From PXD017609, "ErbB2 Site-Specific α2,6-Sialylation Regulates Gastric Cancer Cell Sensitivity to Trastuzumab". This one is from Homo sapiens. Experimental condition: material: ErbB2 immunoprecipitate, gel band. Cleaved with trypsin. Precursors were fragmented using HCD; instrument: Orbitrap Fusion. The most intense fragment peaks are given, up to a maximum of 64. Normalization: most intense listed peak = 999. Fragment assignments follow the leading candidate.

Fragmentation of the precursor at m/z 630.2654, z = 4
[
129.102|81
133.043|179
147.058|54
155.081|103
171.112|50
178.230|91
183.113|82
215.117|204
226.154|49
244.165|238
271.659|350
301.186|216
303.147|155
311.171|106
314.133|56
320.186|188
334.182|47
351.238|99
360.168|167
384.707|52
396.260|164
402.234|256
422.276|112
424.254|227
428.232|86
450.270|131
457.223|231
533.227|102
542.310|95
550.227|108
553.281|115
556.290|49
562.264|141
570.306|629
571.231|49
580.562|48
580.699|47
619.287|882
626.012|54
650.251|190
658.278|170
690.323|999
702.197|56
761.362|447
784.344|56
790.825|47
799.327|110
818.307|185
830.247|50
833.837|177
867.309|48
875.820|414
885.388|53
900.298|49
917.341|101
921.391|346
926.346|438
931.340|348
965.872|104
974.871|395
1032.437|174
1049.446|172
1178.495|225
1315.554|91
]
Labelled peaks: 244.165 y2; 301.186 y3; 402.234 y4; 562.264 y5; 619.287 y6; 690.323 y7; 761.362 y8; 921.391 y9; 1049.446 y10; 1178.495 y11; 1315.554 y12; 658.278 y12²⁺; 818.307 y14²⁺; 875.820 y15²⁺; 926.346 y16²⁺; 974.871 y17²⁺; 650.251 y17³⁺; 303.147 b2; 360.168 b3; 457.223 b4; 570.306 b5; 334.182 b6²⁺; 384.707 b7²⁺; 799.327 b13²⁺; 533.227 b13³⁺; 129.102 y1-H2O; 226.154 y2-H2O; 867.309 y15-NH3²⁺; 917.341 y16-H2O²⁺; 965.872 y17-H2O²⁺; 553.281 b5-NH3; 790.825 b13-NH3²⁺; 133.043 a1; 542.310 a5; 626.012 parent-NH3⁴⁺; 155.081 int GP; 314.133 int PTD
Proposed peptide: C(+57.02)K(+14.02)GPLPTDC(+57.02)C(+57.02)HEQC(+57.02)AAGC(+57.02)TGPK (confidence 90%)
Modifications: carbamidomethylation on C1, methylation on K2, carbamidomethylation on C9, carbamidomethylation on C10, carbamidomethylation on C14 and carbamidomethylation on C18
Chemical formula: C99H160N32O35S5
Monoisotopic mass: 2517.0327 Da
Matched intensity: 72%
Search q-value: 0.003